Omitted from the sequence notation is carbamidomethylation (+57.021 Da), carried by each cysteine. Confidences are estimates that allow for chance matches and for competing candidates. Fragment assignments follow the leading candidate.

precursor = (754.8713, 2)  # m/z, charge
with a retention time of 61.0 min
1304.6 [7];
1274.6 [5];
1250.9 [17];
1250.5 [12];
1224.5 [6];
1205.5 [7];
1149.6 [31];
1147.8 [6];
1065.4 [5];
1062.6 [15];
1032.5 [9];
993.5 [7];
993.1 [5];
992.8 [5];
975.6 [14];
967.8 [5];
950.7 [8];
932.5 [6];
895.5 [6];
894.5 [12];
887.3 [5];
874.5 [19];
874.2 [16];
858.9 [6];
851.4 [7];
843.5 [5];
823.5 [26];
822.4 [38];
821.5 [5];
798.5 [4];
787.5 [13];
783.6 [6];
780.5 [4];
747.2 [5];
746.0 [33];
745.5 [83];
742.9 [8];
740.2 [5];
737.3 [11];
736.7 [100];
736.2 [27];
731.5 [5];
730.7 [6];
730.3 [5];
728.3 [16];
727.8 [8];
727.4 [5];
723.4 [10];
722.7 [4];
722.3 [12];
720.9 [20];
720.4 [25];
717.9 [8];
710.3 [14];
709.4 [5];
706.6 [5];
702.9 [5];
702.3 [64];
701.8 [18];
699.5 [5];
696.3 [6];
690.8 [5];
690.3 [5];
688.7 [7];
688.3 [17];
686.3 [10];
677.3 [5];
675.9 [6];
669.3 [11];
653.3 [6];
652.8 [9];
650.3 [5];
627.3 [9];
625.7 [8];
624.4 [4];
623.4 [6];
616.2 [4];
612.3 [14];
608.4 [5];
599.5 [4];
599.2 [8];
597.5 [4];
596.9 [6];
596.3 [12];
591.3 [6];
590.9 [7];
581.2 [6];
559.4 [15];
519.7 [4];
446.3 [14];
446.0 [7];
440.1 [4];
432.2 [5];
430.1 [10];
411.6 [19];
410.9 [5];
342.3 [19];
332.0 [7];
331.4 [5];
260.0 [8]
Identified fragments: 745.5 prec-H2O(2+), 1149.6 y11, 342.3 b4-H2O, 874.5 y8, 688.3 y6, 559.4 y5, 1062.6 y10, 975.6 y9, 446.3 y4, 787.5 y7, 722.3 b8, 669.3 y13(2+), 430.1 b5-NH3, 932.5 b10-H2O, 331.4 y3, 1274.6 b13-NH3, 821.5 b9
Best candidate: NGSTSSTSVELDLAK, 99%
PTMs: none | Elemental formula: C61H105N17O27 | Monoisotopic mass: 1507.7366 Da | Error: -5.7 ppm | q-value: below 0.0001 | Observed mass: 1507.728 Da

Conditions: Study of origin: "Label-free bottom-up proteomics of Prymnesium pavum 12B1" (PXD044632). Sample: Prymnesium parvum. Sample conditions: strain: 12B1; material: lyophilized cell pellet; extract: tryptic peptides (urea/SDS lysate). Digest: trypsin. Spectra were recorded on Orbitrap Fusion using CID fragmentation. Fragment tolerance: 0.5 m/z.